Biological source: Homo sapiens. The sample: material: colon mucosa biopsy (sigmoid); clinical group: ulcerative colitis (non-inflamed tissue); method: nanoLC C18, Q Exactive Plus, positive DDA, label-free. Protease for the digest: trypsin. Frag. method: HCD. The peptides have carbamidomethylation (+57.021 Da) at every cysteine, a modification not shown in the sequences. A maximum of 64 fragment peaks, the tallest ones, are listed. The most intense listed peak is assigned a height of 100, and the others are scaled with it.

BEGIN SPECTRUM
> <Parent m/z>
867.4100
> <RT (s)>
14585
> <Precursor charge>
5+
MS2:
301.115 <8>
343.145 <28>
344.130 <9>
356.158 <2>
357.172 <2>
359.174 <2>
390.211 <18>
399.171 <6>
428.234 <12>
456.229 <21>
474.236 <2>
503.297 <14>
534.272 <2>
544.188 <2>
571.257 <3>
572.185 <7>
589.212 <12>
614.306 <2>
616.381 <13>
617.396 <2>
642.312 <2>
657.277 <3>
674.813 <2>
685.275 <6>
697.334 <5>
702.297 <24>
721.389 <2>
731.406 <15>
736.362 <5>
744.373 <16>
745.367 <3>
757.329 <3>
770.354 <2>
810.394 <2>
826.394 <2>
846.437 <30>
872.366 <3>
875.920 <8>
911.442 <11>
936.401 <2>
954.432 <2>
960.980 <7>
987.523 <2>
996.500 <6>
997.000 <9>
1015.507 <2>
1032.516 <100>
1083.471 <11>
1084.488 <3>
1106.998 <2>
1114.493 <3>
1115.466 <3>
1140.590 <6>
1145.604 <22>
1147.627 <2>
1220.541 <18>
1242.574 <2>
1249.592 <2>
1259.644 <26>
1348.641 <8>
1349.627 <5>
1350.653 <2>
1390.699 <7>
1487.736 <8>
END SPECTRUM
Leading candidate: GQDMETEAHQNKLEEMINELAVAMTAVKHEQEYMEVR via the M+1 peak
Conf.: 0.80
Also possible: GQDMETEAHQNKLEEMIN(+0.98)ELAVAMTAVKHEQEYMEVR (prob. 0.10)
From protein: Transmembrane emp24 domain-containing protein 2 (TMED2, Q15363)
Residues: 118-154
Matched peaks (top candidate): 534.272 [y4]; 697.334 [y5]; 954.432 [y7]; 1083.471 [y8]; 1220.541 [y9]; 1348.641 [y10]; 674.813 [y10²⁺]; 810.394 [y13²⁺]; 875.920 [y14²⁺]; 911.442 [y15²⁺]; 960.980 [y16²⁺]; 996.500 [y17²⁺]; 745.367 [y19³⁺]; 301.115 [b3]; 936.401 [b16²⁺]; 1114.493 [b19²⁺]; 997.000 [y17²⁺ isotope]